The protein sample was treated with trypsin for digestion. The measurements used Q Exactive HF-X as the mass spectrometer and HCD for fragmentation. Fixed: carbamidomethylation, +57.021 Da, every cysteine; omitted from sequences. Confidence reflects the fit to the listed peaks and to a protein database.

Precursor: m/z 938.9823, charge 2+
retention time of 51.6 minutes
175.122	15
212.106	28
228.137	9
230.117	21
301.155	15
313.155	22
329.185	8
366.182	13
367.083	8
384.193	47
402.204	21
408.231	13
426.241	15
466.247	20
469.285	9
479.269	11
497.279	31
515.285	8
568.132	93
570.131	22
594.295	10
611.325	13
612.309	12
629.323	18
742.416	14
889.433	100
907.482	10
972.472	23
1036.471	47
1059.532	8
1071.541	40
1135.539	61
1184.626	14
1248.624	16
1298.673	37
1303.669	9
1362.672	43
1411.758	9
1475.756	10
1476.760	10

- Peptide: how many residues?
  It contains 17 residues.

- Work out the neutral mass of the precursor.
  It comes to 1875.950 Da, via (m/z − 1.00728) × 2.

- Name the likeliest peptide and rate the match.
  ASAATINIVM[+15.9949]PYYGYAR - near certain

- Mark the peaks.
  y1: 175.12
b3-18: 212.11
internal IN: 228.14
b3: 230.12
b4: 301.16
internal TIN: 329.19
b5-18: 384.19
b5: 402.20
y4: 466.25
b6-18: 497.28
b6: 515.29
b7-18: 611.33
b7-17: 612.31
b8: 742.42
y7: 889.43
y8-64: 972.47
y8: 1036.47
y9-64: 1071.54
y9: 1135.54
y10-64: 1184.63
y11-64: 1298.67
y11: 1362.67
y12-64: 1411.76
y12: 1475.76
y12 iso1: 1476.76

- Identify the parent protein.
  Ribose-phosphate pyrophosphokinase (prs, A0A1D2M0D6, Brochothrix thermosphacta), residues 86 to 102.

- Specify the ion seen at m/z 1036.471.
  m/z 1036.471 is assigned as y8, that is, the last 8 residues (MPYYGYAR), charge 1+.

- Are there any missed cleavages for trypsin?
  No.